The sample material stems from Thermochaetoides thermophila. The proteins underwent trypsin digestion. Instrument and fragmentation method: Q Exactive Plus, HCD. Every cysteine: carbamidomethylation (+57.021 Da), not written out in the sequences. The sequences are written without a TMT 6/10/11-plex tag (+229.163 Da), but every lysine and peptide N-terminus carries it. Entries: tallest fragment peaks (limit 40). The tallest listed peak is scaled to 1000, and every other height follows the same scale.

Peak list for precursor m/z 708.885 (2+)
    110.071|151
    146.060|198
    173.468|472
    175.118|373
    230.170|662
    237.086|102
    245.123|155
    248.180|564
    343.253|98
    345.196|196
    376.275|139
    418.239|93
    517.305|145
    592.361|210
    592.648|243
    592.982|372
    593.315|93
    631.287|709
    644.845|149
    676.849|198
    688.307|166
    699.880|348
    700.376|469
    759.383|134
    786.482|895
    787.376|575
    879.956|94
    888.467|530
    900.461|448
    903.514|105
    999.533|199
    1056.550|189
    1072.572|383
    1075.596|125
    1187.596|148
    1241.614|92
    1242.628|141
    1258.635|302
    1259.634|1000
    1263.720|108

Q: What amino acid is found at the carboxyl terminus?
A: Arginine [R].

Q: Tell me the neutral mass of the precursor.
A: Subtract 1.00728 from the m/z and multiply the result by 2: 1415.755 Da.

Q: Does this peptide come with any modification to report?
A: No.

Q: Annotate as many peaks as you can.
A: 786.48 is y8; 631.29 is b4; 230.17 is intact tag; 787.38 is b6; 700.38 is precursor-NH3++; 900.46 is b7; 1072.57 is y11; 175.12 is y1; 699.88 is precursor-H2O++; 999.53 is b8; 345.20 is b1; 1056.55 is b9; 688.31 is b5; 245.12 is y2-NH3; 517.31 is y5; 759.38 is a6; 418.24 is y4

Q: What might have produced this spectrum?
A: DGNDGVIVGVSR (confident, 99%)